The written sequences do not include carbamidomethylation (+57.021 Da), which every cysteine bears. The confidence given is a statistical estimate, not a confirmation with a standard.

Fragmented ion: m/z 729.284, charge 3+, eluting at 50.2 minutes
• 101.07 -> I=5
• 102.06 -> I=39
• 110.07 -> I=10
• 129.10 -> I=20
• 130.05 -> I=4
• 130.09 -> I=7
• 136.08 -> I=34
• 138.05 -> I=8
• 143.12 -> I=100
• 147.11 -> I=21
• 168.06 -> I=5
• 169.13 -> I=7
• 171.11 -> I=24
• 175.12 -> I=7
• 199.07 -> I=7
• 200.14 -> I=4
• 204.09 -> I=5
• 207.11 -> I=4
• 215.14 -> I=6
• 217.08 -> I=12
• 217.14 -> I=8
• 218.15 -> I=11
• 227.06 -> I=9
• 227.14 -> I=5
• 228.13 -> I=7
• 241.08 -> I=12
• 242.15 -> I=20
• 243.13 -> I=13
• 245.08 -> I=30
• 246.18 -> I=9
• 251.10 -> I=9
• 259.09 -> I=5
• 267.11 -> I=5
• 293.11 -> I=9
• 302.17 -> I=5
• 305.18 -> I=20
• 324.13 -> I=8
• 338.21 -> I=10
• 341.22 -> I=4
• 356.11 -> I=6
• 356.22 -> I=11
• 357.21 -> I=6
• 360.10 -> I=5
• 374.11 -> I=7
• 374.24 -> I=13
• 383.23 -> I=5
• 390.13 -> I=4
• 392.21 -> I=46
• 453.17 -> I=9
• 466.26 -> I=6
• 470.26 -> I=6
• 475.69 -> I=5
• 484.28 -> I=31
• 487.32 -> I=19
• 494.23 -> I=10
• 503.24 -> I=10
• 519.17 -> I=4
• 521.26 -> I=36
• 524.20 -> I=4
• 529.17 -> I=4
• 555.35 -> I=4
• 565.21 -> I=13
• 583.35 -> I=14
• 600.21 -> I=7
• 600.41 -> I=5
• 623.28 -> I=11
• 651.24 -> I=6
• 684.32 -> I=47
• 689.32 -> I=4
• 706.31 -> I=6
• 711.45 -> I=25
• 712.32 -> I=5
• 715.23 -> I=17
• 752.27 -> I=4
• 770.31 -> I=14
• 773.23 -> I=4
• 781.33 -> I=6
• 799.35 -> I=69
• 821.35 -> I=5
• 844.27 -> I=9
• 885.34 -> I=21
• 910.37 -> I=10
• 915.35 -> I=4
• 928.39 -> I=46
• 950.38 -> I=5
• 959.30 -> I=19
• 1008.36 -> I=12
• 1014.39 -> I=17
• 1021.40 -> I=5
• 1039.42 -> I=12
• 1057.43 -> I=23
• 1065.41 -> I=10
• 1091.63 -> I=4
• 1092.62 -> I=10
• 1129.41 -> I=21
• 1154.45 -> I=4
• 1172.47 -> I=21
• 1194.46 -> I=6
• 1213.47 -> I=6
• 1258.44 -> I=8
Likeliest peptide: GLGEHEM(ox)DEDEEDYESSAK
Match confidence: high
Also possible: none found
PTMs: oxidation on M7
Molecular formula: C87H128N22O42S
Theoretical neutral mass: 2184.8277 Da
Intensity explained: 68%
Bond coverage: 17 of 18
From protein: Leucyl-cystinyl aminopeptidase (Lnpep, Q8C129)
Protein's organism: Mus musculus
What each peak is:
imm E	102.06
imm H	110.07
y1-H2O	129.10
y1-NH3	130.09
imm Y	136.08
a2	143.12
y1	147.11
b2	171.11
int(ES-H2O)	199.07
a3	200.14
int(ES)	217.08
y2	218.15
int(DE-H2O)	227.06
b3	228.13
int(EE-H2O)	241.08
int(DE)	245.08
int(EE)	259.09
int(EH)	267.11
int(YE)	293.11
y3	305.18
int(GEH)	324.13
int(DED)	360.10
y4	392.21
int(GEHE)	453.17
b5	494.23
y5-H2O	503.24
y5	521.26
int(HEM(ox)D)	529.17
b10 2+	565.21
b6	623.28
y6	684.32
b7-CH4SO	706.31
b7	770.31
y7-H2O	781.33
y7	799.35
b8	885.34
y8-H2O	910.37
y15 2+	915.35
y8	928.39
b9-CH4SO	950.38
y17 2+	1008.36
b9	1014.39
y9-H2O	1039.42
y9	1057.43
b10-CH4SO	1065.41
b10	1129.41
y10-H2O	1154.45
y10	1172.47
b11-CH4SO	1194.46
b11	1258.44

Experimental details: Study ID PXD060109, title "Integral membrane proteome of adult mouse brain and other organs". This sample is of Mus musculus origin. Conditions of this sample: genotype: wild type; material: spleen; extract: integral membrane fraction (carbonate-extracted); time: adult. The sample was digested using trypsin.